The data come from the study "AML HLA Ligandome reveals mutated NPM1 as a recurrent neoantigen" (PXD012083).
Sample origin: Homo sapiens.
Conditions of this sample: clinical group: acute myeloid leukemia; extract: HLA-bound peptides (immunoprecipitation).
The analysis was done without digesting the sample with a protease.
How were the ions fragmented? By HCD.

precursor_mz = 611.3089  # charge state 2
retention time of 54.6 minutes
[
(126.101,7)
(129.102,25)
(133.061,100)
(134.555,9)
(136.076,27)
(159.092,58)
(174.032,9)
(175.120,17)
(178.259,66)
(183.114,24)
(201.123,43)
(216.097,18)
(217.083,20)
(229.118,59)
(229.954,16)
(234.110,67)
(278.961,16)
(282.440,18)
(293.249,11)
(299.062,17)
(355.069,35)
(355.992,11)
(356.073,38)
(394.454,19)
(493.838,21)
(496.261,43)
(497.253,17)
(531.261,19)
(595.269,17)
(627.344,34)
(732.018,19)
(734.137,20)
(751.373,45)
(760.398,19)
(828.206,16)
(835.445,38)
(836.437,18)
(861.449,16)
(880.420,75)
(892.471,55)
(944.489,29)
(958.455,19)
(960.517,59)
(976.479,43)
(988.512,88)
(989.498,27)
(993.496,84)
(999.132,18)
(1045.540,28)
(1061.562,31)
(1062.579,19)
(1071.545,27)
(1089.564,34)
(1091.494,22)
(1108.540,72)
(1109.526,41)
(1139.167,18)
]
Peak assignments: 133.061 y1 | 136.076 Imm-Y | 201.123 a2 | 216.097 y2-H2O | 217.083 y2-NH3 | 229.118 b2 | 234.110 y2 | 497.253 y8++ | 595.269 y5 | 627.344 b5 | 751.373 y6 | 880.420 y7 | 960.517 a8 | 976.479 y8-NH3 | 988.512 b8 | 993.496 y8 | 1061.562 a9 | 1071.545 b9-H2O | 1089.564 b9 | 1091.494 y9-NH3 | 1108.540 y9
Candidate: LDIERPTYTN (high)
Chemical formula: C53H84N14O19; Mass error: -0.4 ppm; Backbone bonds with an ion: 7 of 9; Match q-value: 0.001; Order not fixed by the main ion series: P6-Y8